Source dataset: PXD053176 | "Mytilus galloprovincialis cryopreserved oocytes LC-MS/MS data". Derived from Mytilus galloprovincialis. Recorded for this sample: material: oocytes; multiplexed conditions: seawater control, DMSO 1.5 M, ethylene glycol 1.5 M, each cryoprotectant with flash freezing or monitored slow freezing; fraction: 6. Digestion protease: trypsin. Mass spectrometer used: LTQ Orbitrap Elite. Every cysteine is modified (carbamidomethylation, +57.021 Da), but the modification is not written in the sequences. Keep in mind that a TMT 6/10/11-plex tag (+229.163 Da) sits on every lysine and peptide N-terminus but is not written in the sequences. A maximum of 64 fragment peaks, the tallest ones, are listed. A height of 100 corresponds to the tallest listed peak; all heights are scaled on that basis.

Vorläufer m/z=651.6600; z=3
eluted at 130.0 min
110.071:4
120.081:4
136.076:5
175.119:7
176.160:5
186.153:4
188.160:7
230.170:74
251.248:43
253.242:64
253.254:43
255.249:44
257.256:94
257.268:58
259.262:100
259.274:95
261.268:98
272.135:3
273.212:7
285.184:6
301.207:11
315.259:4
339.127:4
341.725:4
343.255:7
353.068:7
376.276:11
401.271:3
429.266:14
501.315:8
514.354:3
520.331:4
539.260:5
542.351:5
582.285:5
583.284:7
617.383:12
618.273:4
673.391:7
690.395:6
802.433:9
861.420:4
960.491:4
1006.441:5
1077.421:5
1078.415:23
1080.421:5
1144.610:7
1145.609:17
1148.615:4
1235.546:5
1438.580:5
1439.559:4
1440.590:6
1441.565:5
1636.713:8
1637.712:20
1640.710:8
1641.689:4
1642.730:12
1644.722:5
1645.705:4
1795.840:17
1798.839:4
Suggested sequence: AQIMMMYDTPGSK plus a sodium ion in place of a proton (+21.982 Da), site not determined - tentative, 40%
Precursor neutral mass: 1951.958 Da
Matched peaks:
m/z 136.076: Y immonium
m/z 230.170: cleaved tag
m/z 273.212: a1
m/z 301.207: b1
m/z 376.276: y1
m/z 401.271: a2
m/z 429.266: b2
m/z 514.354: a3
m/z 520.331: y3
m/z 542.351: b3
m/z 617.383: y4
m/z 673.391: b4
m/z 1235.546: b8